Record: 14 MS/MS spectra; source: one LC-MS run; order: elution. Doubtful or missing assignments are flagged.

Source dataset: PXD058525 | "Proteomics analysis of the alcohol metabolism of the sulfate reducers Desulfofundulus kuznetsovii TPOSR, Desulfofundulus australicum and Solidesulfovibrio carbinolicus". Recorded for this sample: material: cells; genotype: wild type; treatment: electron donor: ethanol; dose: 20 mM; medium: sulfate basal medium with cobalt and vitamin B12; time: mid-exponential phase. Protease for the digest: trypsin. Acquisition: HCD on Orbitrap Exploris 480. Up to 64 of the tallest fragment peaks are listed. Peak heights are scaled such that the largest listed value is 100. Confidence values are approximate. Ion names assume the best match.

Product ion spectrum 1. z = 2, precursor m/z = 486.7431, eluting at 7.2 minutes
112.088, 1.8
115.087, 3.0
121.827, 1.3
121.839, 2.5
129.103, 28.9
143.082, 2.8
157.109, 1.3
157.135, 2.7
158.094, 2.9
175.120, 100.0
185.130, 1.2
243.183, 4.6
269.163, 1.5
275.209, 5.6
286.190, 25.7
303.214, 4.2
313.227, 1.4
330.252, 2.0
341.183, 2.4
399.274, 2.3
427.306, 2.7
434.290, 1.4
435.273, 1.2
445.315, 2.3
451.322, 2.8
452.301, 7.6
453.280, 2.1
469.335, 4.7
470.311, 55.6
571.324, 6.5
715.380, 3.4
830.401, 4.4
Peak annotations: y1 +R 175.12 | y5 571.32 | y7 +GS 715.38 | y8 +D 830.40 | b2 +AA 143.08 | y1-H2O 157.11 | y1-NH3 158.09 | a2 115.09 | int(GSPV) 341.18 | Imm-R-NH3 112.09
Candidate peptides:
1. AADGSPVAER [0.90]
Mass error: +4.5 ppm
Matched intensity: 44%
Precursor neutral mass: 971.472 Da

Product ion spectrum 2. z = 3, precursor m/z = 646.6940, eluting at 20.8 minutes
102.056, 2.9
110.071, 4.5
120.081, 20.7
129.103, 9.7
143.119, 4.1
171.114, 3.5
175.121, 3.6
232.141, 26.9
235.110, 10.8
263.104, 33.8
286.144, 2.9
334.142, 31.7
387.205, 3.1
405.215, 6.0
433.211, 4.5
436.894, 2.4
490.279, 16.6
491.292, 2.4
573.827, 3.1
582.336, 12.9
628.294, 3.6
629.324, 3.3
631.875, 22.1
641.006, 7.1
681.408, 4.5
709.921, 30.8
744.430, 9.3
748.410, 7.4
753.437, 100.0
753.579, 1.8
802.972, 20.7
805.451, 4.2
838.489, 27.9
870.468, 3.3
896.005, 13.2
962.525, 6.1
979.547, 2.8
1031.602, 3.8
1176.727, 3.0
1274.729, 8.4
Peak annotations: y1 +R 175.12 | y2 +G 232.14 | y9 979.55 | y9++ 490.28 | y11++ +AI 582.34 | y12++ +V 631.88 | y13++ +V 681.41 | y14++ +G 709.92 | y15++ +S 753.44 | y16++ +V 802.97 | y17++ +A 838.49 | y18++ +D 896.01 | b2 +FD 263.10 | b3 +A 334.14 | b4 +V 433.21 | y9-NH3 962.53 | y11-NH3++ 573.83 | y15-H2O++ 744.43 | a2 235.11 | a4 405.22 | int(AV-CO) 143.12 | int(AV) 171.11 | int(DAV) 286.14 | Imm-F 120.08
Candidate peptides:
1. FDAVSGVVAIPPRKPGDGR [0.99]
Mass error: +6.1 ppm
Matched intensity: 86%
Precursor neutral mass: 1937.060 Da

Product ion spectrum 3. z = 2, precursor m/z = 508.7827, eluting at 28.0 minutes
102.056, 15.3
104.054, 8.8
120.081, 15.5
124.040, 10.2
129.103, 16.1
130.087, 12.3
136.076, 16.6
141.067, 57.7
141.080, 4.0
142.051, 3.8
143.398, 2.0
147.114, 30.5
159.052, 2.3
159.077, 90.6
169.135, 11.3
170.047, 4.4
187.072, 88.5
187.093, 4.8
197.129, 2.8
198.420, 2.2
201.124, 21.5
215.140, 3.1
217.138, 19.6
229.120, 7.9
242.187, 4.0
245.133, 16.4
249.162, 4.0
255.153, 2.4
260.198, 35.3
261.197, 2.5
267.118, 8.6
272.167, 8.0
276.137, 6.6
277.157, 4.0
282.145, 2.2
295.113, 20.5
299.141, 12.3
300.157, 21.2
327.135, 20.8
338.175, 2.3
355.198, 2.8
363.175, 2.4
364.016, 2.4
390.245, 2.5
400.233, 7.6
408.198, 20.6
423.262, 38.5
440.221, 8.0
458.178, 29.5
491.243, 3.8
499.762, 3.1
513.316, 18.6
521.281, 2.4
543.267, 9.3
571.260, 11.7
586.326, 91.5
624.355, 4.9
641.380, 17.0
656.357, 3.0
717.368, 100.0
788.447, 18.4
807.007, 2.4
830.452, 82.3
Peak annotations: y3 +QPR 400.23 | y4 +I 513.32 | y5 +Q 641.38 | y6 +F 788.45 | b2 +DL 229.12 | y5-NH3 624.36 | a2 201.12 | Imm-F 120.08
Candidate peptides:
1. DLFQIQPR [0.90]
Mass error: +5.7 ppm
Matched intensity: 10%
Precursor neutral mass: 1015.551 Da
Probably co-isolated: GELMYYLK, charge 2, m/z 508.76; its peaks: y1 147.11 | b2 187.07 | y2 260.20 | b3 300.16 | y3 423.26 | y4 586.33 | y5 717.37 | y6 830.45

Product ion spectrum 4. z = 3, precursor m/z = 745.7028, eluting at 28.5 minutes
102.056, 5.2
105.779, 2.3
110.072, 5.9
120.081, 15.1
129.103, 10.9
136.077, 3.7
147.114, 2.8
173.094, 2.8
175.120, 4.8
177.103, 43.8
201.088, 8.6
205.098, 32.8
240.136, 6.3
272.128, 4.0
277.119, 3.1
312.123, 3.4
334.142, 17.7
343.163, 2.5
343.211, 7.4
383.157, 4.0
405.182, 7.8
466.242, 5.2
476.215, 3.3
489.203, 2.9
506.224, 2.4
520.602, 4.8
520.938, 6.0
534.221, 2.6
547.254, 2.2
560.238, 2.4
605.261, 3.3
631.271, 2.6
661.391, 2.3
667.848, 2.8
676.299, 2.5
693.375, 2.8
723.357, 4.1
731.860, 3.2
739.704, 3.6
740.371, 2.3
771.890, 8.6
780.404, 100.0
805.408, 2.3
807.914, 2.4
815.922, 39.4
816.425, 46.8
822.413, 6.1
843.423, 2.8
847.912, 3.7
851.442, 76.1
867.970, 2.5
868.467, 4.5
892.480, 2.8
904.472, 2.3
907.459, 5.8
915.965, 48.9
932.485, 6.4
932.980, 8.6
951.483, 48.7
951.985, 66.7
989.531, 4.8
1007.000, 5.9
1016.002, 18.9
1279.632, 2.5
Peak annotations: y1 +R 175.12 | y4 +AYG 466.24 | y7 +VQE 822.41 | y12++ 667.85 | y14++ +PQ 780.40 | y15++ +A 815.92 | y16++ +A 851.44 | y17++ +E 915.97 | y18++ +A 951.48 | y19++ +E 1016.00 | b2 +GF 205.10 | b3 +E 334.14 | b4 +A 405.18 | b5 +E 534.22 | b6 +A 605.26 | b7 +A 676.30 | y13-NH3++ 723.36 | y14-NH3++ 771.89 | y17-NH3++ 907.46 | y19-H2O++ 1007.00 | a2 177.10 | a5 506.22 | precursor-H2O+++ 739.70 | int(EA-CO) 173.09 | int(EA) 201.09 | int(AAP) 240.14 | int(AEA) 272.13 | int(FE) 277.12 | int(DVQ) 343.16 | Imm-E 102.06 | Imm-F 120.08 | Imm-Y 136.08 | y15++ iso1 816.43 | y18++ iso1 951.99
Candidate peptides:
1. GFEAEAAPQGALRDVQEAYGR [0.99]
Mass error: +6.7 ppm
Matched intensity: 85%
Precursor neutral mass: 2234.087 Da

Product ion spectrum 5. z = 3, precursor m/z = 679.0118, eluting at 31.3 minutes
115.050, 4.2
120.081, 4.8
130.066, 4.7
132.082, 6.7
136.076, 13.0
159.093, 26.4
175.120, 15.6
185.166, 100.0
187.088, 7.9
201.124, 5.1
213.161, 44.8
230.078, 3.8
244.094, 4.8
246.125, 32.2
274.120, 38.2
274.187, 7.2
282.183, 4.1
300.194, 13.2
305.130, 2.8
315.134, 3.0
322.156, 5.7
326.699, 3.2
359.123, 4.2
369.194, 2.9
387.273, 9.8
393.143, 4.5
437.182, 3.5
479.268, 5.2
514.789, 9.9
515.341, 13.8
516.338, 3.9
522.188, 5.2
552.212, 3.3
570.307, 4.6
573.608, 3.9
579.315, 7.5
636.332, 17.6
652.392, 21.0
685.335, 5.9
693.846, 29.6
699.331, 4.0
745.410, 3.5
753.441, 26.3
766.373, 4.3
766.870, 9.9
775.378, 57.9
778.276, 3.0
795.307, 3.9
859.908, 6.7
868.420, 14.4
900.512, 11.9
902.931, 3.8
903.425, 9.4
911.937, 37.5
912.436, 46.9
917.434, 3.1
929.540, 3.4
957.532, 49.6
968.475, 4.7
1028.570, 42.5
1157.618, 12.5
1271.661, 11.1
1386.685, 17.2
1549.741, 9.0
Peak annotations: y1 +R 175.12 | y2 +V 274.19 | y3 +L 387.27 | y5 +HQ 652.39 | y5++ 326.70 | y6 +T 753.44 | y7 +F 900.51 | y8 +G 957.53 | y8++ 479.27 | y9 +A 1028.57 | y9++ 514.79 | y10 +E 1157.62 | y10++ 579.32 | y11 +N 1271.66 | y11++ 636.33 | y12 +D 1386.69 | y12++ 693.85 | y13 +Y 1549.74 | y13++ 775.38 | y14++ +W 868.42 | y15++ +S 911.94 | y16++ +L 968.48 | b2 +VL 213.16 | b3 +S 300.19 | y10-H2O++ 570.31 | y12-NH3++ 685.34 | y13-H2O++ 766.37 | y13-NH3++ 766.87 | y14-NH3++ 859.91 | y15-H2O++ 902.93 | y15-NH3++ 903.43 | b3-H2O 282.18 | a2 185.17 | int(LS) 201.12 | int(DN) 230.08 | int(NE) 244.09 | int(SW-CO) 246.13 | int(SW) 274.12 | int(NEA) 315.13 | int(DNE) 359.12 | int(YDN) 393.14 | int(SWY) 437.18 | int(YDNE) 522.19 | int(SWYD) 552.21 | Imm-F 120.08 | Imm-Y 136.08 | Imm-W 159.09 | y15++ iso1 912.44
Candidate peptides:
1. VLSWYDNEAGFTHQLVR [0.99]
Mass error: +8.7 ppm
Matched intensity: 91%
Precursor neutral mass: 2034.014 Da

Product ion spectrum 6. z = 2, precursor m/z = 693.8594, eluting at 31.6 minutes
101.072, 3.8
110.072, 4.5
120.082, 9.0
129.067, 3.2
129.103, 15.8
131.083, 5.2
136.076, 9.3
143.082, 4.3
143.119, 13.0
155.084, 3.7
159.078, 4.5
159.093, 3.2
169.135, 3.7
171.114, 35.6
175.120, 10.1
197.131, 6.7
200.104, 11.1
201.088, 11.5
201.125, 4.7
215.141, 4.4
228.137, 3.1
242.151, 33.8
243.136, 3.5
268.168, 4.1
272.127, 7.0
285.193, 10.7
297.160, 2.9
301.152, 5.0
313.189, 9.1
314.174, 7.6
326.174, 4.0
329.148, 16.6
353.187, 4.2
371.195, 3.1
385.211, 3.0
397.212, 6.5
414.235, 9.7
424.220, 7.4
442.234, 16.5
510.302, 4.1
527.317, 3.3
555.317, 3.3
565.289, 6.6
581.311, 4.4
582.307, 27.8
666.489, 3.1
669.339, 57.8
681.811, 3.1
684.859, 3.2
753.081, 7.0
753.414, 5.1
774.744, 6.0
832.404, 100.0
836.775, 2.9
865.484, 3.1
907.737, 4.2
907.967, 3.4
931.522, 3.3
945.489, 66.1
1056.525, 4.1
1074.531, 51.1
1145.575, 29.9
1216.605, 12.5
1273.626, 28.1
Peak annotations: y1 +R 175.12 | y4 +PYF 582.31 | y5 +S 669.34 | y6 +Y 832.40 | y7 +L 945.49 | y8 +E 1074.53 | y9 +A 1145.58 | y10 +A 1216.61 | y11 +G 1273.63 | b2 +IG 171.11 | b3 +A 242.15 | b4 +A 313.19 | b5 +E 442.23 | b6 +L 555.32 | y8-H2O 1056.53 | b5-H2O 424.22 | a2 143.12 | a4 285.19 | a5 414.24 | precursor-H2O++ 684.86 | int(GA-CO) 101.07 | int(GA) 129.07 | int(AA) 143.08 | int(GAA) 200.10 | int(AE) 201.09 | int(EL-CO) 215.14 | int(EL) 243.14 | int(AAE) 272.13 | int(AEL) 314.17 | int(GAAE) 329.15 | int(AAEL) 385.21 | Imm-F 120.08 | Imm-Y 136.08
Candidate peptides:
1. IGAAELYSPYFR [0.99]
Mass error: +4.5 ppm
Matched intensity: 81%
Precursor neutral mass: 1385.704 Da

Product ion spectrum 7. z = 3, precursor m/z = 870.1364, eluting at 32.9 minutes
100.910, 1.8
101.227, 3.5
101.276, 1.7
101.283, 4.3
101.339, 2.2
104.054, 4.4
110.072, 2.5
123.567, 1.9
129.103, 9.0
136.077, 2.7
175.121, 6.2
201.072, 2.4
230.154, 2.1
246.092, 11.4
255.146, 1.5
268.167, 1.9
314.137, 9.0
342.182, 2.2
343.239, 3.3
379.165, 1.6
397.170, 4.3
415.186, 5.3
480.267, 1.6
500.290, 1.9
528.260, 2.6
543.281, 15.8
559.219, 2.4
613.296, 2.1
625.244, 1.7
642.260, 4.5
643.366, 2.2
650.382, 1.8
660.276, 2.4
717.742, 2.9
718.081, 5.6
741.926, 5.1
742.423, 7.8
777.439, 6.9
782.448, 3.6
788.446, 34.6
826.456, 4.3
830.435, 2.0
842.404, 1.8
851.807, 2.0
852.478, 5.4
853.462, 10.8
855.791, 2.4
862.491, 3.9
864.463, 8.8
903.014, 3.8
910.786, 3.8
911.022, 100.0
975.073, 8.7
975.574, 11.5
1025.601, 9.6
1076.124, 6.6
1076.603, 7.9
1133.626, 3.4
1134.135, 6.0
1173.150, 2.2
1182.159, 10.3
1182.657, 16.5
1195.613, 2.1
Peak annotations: y1 +R 175.12 | y13++ 741.93 | y14++ +A 777.44 | y16++ +AV 862.49 | y17++ +P 911.02 | y18++ +K 975.07 | y19++ +T 1025.60 | y20++ +T 1076.12 | y21++ +D 1133.63 | y22++ +P 1182.16 | y22+++ 788.45 | y23+++ +N 826.46 | b2 +MN 246.09 | b5 +PDT 559.22 | b6 +T 660.28 | b10++ 528.26 | y22-H2O++ 1173.15 | b6-H2O 642.26 | precursor-NH3+++ 864.46 | int(PAV) 268.17 | int(PDT) 314.14 | int(PDTT) 415.19 | int(PDTTK) 543.28 | Imm-M 104.05 | y13++ iso1 742.42 | y18++ iso1 975.57 | y21++ iso1 1134.14 | y22++ iso1 1182.66
Candidate peptides:
1. MNPDTTKPAVAPGSLEEALLEIRR [0.90]
Mass error: +7.0 ppm
Matched intensity: 74%
Precursor neutral mass: 2607.387 Da

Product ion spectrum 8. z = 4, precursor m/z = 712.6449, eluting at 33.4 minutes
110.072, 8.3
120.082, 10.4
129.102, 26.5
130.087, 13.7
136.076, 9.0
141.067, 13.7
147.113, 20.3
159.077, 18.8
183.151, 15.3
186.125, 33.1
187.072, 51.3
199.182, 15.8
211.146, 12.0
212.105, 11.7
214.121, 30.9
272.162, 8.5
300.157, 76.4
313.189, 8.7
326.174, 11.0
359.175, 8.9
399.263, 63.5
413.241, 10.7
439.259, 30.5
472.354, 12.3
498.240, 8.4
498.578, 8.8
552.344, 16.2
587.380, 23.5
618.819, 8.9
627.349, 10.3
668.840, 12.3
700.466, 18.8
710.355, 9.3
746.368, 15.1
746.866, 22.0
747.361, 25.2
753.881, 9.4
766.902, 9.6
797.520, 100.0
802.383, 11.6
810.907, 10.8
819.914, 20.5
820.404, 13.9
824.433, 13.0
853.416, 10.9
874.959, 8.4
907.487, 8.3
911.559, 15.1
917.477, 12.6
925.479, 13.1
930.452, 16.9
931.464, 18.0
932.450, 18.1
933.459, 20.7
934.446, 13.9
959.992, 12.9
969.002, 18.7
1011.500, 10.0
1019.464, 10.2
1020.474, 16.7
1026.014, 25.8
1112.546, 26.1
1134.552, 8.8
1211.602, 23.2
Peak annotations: y1 +K 147.11 | y4 +ILV 472.35 | y5 +D 587.38 | y6 +L 700.47 | y7 +P 797.52 | y7++ 399.26 | y8 +N 911.56 | b2 +GE 187.07 | b3 +L 300.16 | b4 +I 413.24 | b15++ 824.43 | b16++ +T 874.96 | b17++ +T 925.48 | b18++ +S 969.00 | b19++ +N 1026.01 | y1-H2O 129.10 | y1-NH3 130.09 | b18-H2O++ 959.99 | a2 159.08 | a3 272.16 | int(PL-CO) 183.15 | int(PL) 211.15 | int(NP) 212.11 | int(PLD) 326.17 | int(PLDI) 439.26 | int(PLDIL) 552.34 | Imm-H 110.07 | Imm-Y 136.08
Candidate peptides:
1. GELIGIYDHHKLGDVTTSNPLDILVK [0.90]
Mass error: +11.5 ppm
Matched intensity: 56%
Precursor neutral mass: 2846.550 Da

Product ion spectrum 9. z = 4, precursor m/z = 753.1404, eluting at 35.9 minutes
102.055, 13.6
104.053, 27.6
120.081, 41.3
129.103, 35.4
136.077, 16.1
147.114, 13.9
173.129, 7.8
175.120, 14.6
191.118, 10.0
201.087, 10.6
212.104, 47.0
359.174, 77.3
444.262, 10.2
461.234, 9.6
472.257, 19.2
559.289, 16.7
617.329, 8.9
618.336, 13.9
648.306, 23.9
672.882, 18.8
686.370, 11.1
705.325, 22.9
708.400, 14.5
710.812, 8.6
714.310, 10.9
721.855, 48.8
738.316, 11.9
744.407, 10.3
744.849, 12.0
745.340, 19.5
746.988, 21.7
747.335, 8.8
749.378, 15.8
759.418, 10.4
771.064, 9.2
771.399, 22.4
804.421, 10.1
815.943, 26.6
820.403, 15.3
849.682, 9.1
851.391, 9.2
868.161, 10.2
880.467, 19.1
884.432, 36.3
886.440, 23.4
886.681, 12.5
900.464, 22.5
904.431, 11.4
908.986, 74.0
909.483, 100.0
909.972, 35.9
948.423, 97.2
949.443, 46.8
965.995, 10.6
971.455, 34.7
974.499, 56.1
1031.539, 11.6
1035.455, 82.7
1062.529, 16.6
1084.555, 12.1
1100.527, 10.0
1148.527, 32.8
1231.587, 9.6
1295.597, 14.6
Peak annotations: y1 +K 147.11 | y13++ 672.88 | y14++ +A 708.40 | y16++ +NT 815.94 | y17++ +E 880.47 | y18++ +G 908.99 | y19++ +M 974.50 | b2 +AE 201.09 | b6 618.34 | b7 +M 749.38 | b8 +A 820.40 | b9 +E 949.44 | b10 +I 1062.53 | b14++ 747.34 | y1-H2O 129.10 | y18-NH3++ 900.46 | y19-NH3++ 966.00 | Imm-E 102.06 | Imm-M 104.05 | Imm-F 120.08 | y18++ iso1 909.48
Candidate peptides:
1. AEKFAAMAEIMGENTAGLSTRDAAELALK [0.90]
Mass error: +12.5 ppm
Matched intensity: 39%
Precursor neutral mass: 3008.532 Da

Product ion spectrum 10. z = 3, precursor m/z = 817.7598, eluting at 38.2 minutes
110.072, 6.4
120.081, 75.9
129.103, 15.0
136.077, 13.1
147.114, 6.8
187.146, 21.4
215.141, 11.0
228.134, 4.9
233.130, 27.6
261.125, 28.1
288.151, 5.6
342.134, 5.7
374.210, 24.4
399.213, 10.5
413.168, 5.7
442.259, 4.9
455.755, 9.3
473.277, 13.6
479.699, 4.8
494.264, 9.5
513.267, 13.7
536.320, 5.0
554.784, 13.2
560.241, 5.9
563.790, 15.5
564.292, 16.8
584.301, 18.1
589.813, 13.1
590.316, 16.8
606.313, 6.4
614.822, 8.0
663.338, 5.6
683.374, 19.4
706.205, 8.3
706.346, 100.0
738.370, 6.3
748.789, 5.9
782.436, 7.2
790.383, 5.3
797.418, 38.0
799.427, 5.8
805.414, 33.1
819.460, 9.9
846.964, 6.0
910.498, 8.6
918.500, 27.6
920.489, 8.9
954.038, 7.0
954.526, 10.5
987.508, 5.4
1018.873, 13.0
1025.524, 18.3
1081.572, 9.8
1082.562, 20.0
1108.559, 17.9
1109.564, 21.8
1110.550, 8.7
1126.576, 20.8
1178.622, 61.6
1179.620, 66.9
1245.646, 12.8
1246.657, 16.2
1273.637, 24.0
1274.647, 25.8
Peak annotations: y1 +K 147.11 | y4 +EAF 494.26 | y6 +PD 706.35 | y7 +V 805.41 | y8 +L 918.50 | y9 +Y 1081.57 | y10 +P 1178.62 | y10++ 589.81 | y11++ +F 663.34 | y20++ 1082.56 | b2 +MR 288.15 | b5 +PAG 513.27 | b6 +A 584.30 | b7 +V 683.37 | b8 +N 797.42 | b8++ 399.21 | b9 +L 910.50 | b9++ 455.76 | b10 +D 1025.52 | b11 +T 1126.58 | b11++ 563.79 | b12 +F 1273.64 | y1-H2O 129.10 | b11-H2O 1108.56 | b11-NH3 1109.56 | b11-H2O++ 554.78 | a12 1245.65 | int(NL) 228.13 | int(PY-CO) 233.13 | int(PY) 261.13 | int(PDE) 342.13 | int(PYL) 374.21 | int(PDEA) 413.17 | int(PYLV) 473.28 | int(PDEAF) 560.24 | Imm-F 120.08 | Imm-Y 136.08 | b11++ iso1 564.29 | y10++ iso1 590.32 | y10 iso1 1179.62 | a12 iso1 1246.66 | b12 iso1 1274.65
Candidate peptides:
1. MRPAGAVNLDTFPYLVPDEAFK [0.99]
Mass error: +11.1 ppm
Matched intensity: 84%
Precursor neutral mass: 2450.258 Da

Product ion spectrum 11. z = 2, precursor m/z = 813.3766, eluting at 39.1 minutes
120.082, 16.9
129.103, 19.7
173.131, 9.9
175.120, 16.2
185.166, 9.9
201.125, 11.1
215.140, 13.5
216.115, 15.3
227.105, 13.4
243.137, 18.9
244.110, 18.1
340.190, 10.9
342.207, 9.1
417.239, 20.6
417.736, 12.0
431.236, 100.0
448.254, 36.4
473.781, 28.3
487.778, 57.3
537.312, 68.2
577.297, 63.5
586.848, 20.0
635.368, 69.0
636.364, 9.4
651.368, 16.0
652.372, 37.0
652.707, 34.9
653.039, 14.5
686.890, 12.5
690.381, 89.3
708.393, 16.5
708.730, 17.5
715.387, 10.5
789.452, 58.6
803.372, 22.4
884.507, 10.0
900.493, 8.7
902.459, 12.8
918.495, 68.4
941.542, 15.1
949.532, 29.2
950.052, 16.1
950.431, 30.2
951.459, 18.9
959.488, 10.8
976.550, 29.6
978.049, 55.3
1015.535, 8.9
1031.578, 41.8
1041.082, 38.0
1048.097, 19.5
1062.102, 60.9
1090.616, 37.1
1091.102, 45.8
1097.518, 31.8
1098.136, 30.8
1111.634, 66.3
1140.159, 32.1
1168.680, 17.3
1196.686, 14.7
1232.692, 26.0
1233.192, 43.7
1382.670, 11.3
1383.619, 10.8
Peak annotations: y1 +R 175.12 | y4 +ANA 431.24 | y7 +ENE 803.37 | y8 +F 950.43 | y9 +F 1097.52 | y12 +GDL 1382.67 | b2 +GW 244.11 | a2 216.12 | Imm-F 120.08
Candidate peptides:
1. GWGDLFFENEANAR [0.90]
Mass error: +7.1 ppm
Matched intensity: 14%
Precursor neutral mass: 1624.739 Da
Probably co-isolated: VLREHPEIVVEAIRQQGPAVLEVIETTAR, charge 4, m/z 813.96; its peaks: y4 448.25 | y5 577.30 | b5 635.37 | y6 690.38 | y7 789.45 | y8 918.50 | y9 1031.58

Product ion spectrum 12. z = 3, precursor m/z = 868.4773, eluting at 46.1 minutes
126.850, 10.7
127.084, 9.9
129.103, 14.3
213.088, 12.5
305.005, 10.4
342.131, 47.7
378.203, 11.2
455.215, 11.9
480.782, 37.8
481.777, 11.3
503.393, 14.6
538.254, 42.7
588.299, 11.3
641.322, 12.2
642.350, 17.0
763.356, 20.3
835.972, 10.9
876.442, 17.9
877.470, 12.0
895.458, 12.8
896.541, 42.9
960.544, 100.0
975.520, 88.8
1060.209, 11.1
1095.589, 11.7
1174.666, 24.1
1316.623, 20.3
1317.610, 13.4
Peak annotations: y8 960.54 | y8++ 480.78 | y10 +TI 1174.67 | b7 763.36 | b8 +L 876.44 | b9 +V 975.52 | b12 +PDE 1316.62 | y8-CH4SO 896.54 | int(PDEI) 455.22
Candidate peptides:
1. GYIDKGELVPDEITIPM(ox)ILETLK [0.90]
Mass error: +10.9 ppm
Matched intensity: 55%
Precursor neutral mass: 2602.410 Da

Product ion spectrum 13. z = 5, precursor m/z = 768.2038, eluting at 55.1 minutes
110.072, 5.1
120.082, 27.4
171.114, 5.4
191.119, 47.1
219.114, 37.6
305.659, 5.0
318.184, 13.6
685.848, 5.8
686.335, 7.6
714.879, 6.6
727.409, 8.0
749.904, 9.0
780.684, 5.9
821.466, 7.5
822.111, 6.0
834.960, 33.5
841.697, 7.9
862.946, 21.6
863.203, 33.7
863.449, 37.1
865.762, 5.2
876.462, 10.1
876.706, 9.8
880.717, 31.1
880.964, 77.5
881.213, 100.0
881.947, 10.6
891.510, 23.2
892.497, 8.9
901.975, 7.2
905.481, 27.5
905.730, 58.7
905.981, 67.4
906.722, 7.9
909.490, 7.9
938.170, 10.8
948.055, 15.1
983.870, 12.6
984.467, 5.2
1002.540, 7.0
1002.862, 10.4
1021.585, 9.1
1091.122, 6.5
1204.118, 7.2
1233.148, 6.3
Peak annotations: y14++ 749.90 | y16++ +GL 834.96 | y17++ +I 891.51 | y18++ +L 948.06 | y19++ +F 1021.59 | y23+++ 821.47 | y28+++ 1002.54 | b2 +AF 219.11 | b3 +V 318.18 | a2 191.12 | Imm-H 110.07 | Imm-F 120.08
Candidate peptides:
1. AFVASNELGHSYVGPEHFLIGLAEEGEGLAANLLRR [0.60]
Precursor neutral mass: 3835.983 Da

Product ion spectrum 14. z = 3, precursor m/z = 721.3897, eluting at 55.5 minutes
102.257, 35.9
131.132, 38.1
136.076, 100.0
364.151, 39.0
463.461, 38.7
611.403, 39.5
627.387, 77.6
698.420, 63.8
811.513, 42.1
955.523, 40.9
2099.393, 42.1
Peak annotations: y5 627.39 | y6 +A 698.42 | y7 +L 811.51 | b3 +AEY 364.15 | Imm-Y 136.08
Candidate peptides:
1. AEYIYEPSVEGLLAELLPR [0.60]
Precursor neutral mass: 2161.147 Da